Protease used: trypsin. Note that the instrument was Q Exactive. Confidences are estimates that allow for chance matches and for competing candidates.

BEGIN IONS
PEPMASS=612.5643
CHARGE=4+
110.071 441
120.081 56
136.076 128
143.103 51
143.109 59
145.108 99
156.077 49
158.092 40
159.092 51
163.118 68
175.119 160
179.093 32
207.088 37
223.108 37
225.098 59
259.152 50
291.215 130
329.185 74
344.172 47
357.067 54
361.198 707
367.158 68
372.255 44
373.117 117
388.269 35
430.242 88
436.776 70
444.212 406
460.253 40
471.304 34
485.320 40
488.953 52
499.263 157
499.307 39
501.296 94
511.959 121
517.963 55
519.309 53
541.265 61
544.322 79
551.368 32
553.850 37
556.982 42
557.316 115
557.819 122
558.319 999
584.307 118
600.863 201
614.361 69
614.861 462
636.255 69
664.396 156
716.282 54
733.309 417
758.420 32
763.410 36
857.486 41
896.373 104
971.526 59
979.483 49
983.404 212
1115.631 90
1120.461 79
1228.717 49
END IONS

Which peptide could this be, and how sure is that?
  (+144.10)-NVLK(+144.10)EENIVHSYPC(+57.02)DWR (firm)

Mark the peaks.
immonium H	110.071
immonium Y	136.076
tag ion	145.108
y_1-NH3	158.092
immonium W	159.092
y_1	175.119
int HS-H2O	207.088
int HS	225.098
b_1	259.152
y_2-NH3	344.172
y_2	361.198
y_5^2	367.158
b_4^2	372.255
int PC(+57.02)D	373.117
b_5^2	436.776
b_3	471.304
b_10^3	488.953
b_6^2	501.296
b_11^3	517.963
b_7^2	558.319
b_8^2	614.861
y_4	636.255
b_9^2	664.396
y_5-NH3	716.282
y_5	733.309
y_6	896.373
y_7	983.404
b_7	1115.631
y_8	1120.461
b_8	1228.717

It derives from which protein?
Isoleucine--tRNA ligase, mitochondrial (Iars2, Q8BIJ6), residues 452 to 468.

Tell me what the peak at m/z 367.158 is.
At m/z 367.158: y_5^2, corresponding to the last 5 residues (PCDWR), charge 2+.

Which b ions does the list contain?
b1, b3, b4, b5, b6, b7, b8, b9, b10 and b11.

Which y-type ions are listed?
y1, y2, y4, y5, y6, y7 and y8.